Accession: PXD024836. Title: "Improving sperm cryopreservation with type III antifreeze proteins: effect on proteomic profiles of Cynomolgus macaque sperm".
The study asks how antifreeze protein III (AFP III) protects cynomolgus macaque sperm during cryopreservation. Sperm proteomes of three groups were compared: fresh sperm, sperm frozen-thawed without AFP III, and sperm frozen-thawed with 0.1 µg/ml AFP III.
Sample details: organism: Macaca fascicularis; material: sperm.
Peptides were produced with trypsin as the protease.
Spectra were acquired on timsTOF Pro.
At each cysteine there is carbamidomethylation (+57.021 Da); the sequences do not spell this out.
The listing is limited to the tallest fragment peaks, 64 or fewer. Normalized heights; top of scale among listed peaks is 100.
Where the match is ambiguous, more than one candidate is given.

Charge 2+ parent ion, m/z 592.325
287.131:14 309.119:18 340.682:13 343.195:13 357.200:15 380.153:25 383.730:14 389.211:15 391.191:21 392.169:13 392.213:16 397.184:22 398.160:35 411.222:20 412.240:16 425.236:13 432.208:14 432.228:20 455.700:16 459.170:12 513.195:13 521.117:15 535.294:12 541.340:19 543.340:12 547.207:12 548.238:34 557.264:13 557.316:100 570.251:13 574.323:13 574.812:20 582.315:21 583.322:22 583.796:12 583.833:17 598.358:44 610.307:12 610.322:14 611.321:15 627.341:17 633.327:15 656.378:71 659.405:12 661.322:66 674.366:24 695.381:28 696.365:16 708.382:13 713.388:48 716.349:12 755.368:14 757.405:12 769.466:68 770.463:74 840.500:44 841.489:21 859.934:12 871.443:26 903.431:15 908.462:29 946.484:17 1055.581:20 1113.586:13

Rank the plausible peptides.
QGGTALVWVPR
ID confidence: 0.99

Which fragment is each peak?
557.316 [y4], 656.378 [y5], 769.466 [y6], 840.500 [y7], 398.160 [b5-17], 397.184 [b5-18], 583.322 [parent-18^2], 1055.581 [y10], 627.341 [b7], 412.240 [y7-17^2], 287.131 [GGTA internal], 610.322 [b7-17], 343.195 [GTAL internal]

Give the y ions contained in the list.
y4, y5, y6, y7 and y10.